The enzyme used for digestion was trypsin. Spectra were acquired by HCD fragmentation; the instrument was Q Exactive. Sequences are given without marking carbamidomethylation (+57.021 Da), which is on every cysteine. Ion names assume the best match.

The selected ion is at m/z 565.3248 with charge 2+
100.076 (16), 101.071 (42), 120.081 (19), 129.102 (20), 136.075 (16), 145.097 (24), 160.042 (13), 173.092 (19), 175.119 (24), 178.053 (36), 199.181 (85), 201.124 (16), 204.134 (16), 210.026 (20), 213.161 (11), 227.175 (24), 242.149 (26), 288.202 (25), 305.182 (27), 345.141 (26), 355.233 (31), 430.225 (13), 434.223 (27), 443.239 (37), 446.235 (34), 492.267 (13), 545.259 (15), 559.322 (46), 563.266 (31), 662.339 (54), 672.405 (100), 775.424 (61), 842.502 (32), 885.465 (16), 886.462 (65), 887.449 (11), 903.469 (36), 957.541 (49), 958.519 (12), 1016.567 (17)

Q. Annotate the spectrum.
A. 204.13 -> y2 | 305.18 -> y3 | 434.22 -> y4 | 563.27 -> y5 | 662.34 -> y6 | 775.42 -> y7 | 903.47 -> y8 | 1016.57 -> y9 | 227.18 -> b2 | 355.23 -> b3 | 129.10 -> y1-18 | 545.26 -> y5-18 | 885.47 -> y8-18 | 886.46 -> y8-17 | 443.24 -> y8-18(2+) | 199.18 -> a2 | 213.16 -> int LV | 242.15 -> int LQ | 101.07 -> Imm-Q

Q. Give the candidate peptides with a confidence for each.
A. LLQLVEETGK
P(correct): 0.99
Also possible: none in contention

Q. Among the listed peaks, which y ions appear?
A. y2, y3, y4, y5, y6, y7, y8 and y9.

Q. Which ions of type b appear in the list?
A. b2 and b3.